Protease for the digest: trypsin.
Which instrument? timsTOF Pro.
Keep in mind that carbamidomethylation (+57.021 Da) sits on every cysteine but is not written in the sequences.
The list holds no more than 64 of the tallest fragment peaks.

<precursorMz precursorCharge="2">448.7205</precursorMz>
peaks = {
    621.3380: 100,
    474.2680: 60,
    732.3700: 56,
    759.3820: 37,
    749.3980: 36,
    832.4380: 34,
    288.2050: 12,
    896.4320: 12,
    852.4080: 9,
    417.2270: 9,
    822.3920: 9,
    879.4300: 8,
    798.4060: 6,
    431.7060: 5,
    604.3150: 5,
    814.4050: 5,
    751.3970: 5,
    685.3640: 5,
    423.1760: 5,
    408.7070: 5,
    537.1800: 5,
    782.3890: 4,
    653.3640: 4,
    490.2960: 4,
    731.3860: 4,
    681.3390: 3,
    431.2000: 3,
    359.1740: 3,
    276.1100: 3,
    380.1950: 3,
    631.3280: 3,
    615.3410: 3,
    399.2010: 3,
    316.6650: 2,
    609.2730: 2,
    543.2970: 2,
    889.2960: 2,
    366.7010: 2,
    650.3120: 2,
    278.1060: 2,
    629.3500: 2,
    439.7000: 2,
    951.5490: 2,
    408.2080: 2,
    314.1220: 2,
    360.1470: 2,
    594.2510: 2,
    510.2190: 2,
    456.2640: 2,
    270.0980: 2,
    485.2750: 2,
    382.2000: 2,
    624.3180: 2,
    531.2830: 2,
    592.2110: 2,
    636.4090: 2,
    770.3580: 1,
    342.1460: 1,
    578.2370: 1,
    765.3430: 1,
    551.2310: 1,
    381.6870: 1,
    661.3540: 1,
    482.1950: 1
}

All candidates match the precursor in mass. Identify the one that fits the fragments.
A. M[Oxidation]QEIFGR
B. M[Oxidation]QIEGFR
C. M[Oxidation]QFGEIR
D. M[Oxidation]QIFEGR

The answer is M[Oxidation]QFGEIR, option C. b and y ions matched in the spectrum: 2 for A, 2 for B, 5 for C and 2 for D.

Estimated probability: 0.90
Matched peaks:
  621.3380 y_5
  474.2680 y_4
  732.3700 y_6-NH3
  749.3980 y_6
  288.2050 y_2
  896.4320 precursor
  604.3150 y_5-NH3
  423.1760 b_3
  731.3860 y_6-H2O
  359.1740 b_3-CH4SO
  456.2640 y_4-H2O
  592.2110 b_5-NH3